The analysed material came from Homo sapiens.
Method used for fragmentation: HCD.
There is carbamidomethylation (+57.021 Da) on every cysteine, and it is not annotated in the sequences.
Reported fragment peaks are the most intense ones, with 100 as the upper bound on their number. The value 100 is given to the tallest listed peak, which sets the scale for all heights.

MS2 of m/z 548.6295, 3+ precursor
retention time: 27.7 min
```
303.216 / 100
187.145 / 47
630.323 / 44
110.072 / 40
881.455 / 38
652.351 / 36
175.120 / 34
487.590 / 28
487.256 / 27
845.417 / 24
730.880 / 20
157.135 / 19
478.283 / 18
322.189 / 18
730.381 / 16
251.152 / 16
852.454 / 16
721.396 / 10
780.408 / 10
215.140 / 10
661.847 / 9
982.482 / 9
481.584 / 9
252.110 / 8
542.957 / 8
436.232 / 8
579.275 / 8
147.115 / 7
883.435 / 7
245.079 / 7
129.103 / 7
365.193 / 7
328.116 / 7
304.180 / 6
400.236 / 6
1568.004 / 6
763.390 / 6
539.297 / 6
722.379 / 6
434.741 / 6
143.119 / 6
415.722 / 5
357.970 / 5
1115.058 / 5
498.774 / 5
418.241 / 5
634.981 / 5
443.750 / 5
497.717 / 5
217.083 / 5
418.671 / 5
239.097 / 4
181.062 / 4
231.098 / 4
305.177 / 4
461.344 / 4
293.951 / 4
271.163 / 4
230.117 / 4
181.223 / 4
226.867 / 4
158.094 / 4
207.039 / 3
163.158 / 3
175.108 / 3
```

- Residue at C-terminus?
  R, that is, arginine.

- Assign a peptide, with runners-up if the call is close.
  ALHNIIHSQPDDKR, probability 0.99

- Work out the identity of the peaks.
  H immonium	110.072
a2	157.135
y1-NH3	158.094
y1	175.120
int(LH)	251.152
int(HN)	252.110
y2	303.216
b3-H2O	304.180
b3	322.189
int(PDD)	328.116
int(LHN)	365.193
b7^2	400.236
y3	418.241
b8-H2O^2	434.741
b4	436.232
b8^2	443.750
int(LHNI)	478.283
y12^3	487.256
y12^3 iso1	487.590
b9-H2O^2	498.774
parent-NH3^3	542.957
y5	630.323
y11^2	661.847
y12^2	730.381
y12^2 iso1	730.880
y7	845.417
y8	982.482